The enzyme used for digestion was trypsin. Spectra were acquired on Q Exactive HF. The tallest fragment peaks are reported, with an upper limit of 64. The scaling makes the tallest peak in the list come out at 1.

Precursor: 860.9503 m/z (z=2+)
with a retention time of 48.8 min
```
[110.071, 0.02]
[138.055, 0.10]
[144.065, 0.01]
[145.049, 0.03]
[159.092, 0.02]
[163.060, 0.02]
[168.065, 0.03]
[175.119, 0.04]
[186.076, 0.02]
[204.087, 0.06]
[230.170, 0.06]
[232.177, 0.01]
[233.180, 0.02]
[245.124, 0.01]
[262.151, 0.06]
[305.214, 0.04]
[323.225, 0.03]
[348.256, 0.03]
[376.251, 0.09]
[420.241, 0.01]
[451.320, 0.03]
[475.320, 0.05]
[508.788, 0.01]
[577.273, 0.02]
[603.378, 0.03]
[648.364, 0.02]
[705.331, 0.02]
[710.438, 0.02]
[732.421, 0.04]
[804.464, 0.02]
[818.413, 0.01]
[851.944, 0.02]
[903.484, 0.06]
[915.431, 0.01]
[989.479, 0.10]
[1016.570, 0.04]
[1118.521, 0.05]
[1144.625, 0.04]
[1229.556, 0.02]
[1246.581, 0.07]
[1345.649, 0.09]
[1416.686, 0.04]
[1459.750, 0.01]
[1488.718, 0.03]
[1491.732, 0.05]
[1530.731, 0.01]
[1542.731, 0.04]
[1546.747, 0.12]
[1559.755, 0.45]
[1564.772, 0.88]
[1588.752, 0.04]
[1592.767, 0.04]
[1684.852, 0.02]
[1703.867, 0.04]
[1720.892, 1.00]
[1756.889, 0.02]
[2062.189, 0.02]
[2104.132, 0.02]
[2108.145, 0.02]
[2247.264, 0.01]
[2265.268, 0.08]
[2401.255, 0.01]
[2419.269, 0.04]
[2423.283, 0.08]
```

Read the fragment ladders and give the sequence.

The uncharged mass of the precursor at m/z 860.9503 (2+) is 1719.886 Da.

Reading the y ions from the C-terminus, with water plus a proton (19.018) as the start:
y1 175.119: +156.101 = R
y2 262.151: +87.032 = S
y4 577.273: +315.122 = a gap, perhaps E + W
y5 705.331: +128.058 = Q
y6 818.413: +113.082 = L/I
y8 989.479: +171.066 = a gap, perhaps G + N
y9 1118.521: +129.042 = E
y10 1246.581: +128.060 = Q
y11 1345.649: +99.068 = V
From the last y ion to the intact peptide (MH+): 375.24 = A with the terminal +304.21

The b ladder begins at 1.007 (a proton) and is read from the N-terminus:
b1 376.251: +375.244 = A with the terminal +304.21
b2 475.320: +99.069 = V
b3 603.378: +128.058 = Q
b4 732.421: +129.043 = E
b6 903.484: +171.063 = a gap, perhaps G + N
b7 1016.570: +113.086 = L/I
b8 1144.625: +128.055 = Q
b10 1459.750: +315.125 = a gap, perhaps E + W
Between the last b ion and the whole peptide (MH+ - H2O): 243.13 = a gap, perhaps R + S

From these steps alone: (+304.21)-AVQE(171.063 Da)LQ(315.125 Da)SR. Mass does not tell L from I, so L stands for either.

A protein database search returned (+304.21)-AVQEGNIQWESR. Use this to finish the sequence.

Gap 171.063 -> GN (171.064)
Gap 315.125 -> WE (315.122)
Total: 1719.886 Da calculated, 1719.886 Da from the precursor.

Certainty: 99%
Fragment matches: immonium W = 159.092, y1 = 175.119, y2-NH3 = 245.124, y2 = 262.151, whole tag = 305.214, a1 = 348.256, b1 = 376.251, b2 = 475.320, y4 = 577.273, b3 = 603.378, y5 = 705.331, b4 = 732.421, y6 = 818.413, parent-H2O 2+ = 851.944, b6 = 903.484, y7-NH3 = 915.431, y8 = 989.479, b7 = 1016.570, y9 = 1118.521, b8 = 1144.625, y10-NH3 = 1229.556, y10 = 1246.581, y11 = 1345.649, b10 = 1459.750, parent = 1720.892